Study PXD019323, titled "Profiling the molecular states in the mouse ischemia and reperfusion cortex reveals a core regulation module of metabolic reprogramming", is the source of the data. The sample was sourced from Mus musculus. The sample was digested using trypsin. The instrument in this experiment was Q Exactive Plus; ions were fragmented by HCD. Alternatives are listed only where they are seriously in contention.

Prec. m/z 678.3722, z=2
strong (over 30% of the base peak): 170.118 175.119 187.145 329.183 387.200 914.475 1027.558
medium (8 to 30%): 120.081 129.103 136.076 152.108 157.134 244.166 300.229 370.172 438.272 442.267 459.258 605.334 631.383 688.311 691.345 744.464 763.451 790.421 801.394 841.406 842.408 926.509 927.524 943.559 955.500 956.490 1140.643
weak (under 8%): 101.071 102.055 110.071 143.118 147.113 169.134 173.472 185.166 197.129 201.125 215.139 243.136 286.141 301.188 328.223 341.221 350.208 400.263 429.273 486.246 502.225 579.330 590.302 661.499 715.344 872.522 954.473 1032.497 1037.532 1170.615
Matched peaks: 175.119 is y1 | 301.188 is a2 | 329.183 is b2 | 370.172 is y3-NH3 | 387.200 is y3 | 442.267 is b3 | 502.225 is y4 | 688.311 is y5 | 801.394 is y6 | 914.475 is y7 | 1027.558 is y8
Top candidate: NK[+86.0368]LILWDPDR
Match confidence: 90%
Modifications: hydroxyisobutyrylation on K2
Precursor error: +3.9 ppm
Explained intensity: 35%
Backbone bonds with an ion: 7 of 9
Species: Mus musculus
Neutral mass: 1354.730 Da
Stretches of unproven order: N1-K2, P8-D9